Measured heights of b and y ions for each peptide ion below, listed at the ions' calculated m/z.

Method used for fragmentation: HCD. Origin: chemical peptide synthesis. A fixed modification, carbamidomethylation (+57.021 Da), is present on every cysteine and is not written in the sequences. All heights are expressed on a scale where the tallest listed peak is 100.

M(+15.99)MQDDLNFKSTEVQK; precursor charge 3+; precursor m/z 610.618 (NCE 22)
147.113 = 2 = y1
279.083 = 22 = b2
374.240 = 2 = y3
407.142 = 10 = b3
410.232 = 2 = y7++
483.766 = 5 = y8++
540.788 = 6 = y9++
597.330 = 19 = y10++
604.330 = 2 = y5
637.196 = 8 = b5
654.843 = 14 = y11++
691.362 = 10 = y6
712.357 = 59 = y12++
776.386 = 100 = y13++
841.906 = 25 = y14++
864.323 = 2 = b7

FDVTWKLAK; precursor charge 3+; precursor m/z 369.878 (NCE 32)
147.113 = 62 = y1
218.150 = 62 = y2
263.103 = 38 = b2
323.208 = 12 = y5++
331.234 = 100 = y3
373.732 = 46 = y6++
423.266 = 8 = y7++
459.329 = 79 = y4
480.779 = 8 = y8++
645.408 = 58 = y5
746.456 = 92 = y6

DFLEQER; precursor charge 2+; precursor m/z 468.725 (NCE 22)
175.119 = 3 = y1
263.103 = 64 = b2
304.162 = 5 = y2
337.677 = 21 = y5++
376.187 = 13 = b3
411.211 = 6 = y6++
432.220 = 23 = y3
505.229 = 3 = b4
561.263 = 74 = y4
674.347 = 100 = y5

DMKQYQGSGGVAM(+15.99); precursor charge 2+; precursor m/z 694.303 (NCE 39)
166.053 = 100 = y1
237.090 = 89 = y2
247.075 = 2 = b2
336.159 = 3 = y3
375.170 = 6 = b3
393.180 = 2 = y4
450.202 = 2 = y5
503.228 = 14 = b4
594.255 = 2 = y7
666.292 = 5 = b5
794.350 = 2 = b6
1052.447 = 3 = b10

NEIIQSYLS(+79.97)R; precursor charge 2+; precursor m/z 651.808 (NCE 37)
175.119 = 17 = y1
244.093 = 100 = b2
357.177 = 51 = b3
946.439 = 5 = y7

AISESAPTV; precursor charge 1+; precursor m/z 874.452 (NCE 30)
185.128 = 7 = b2
219.134 = 12 = y2
272.160 = 6 = b3
316.187 = 100 = y3
387.224 = 10 = y4
401.203 = 3 = b4
488.235 = 3 = b5
559.272 = 7 = b6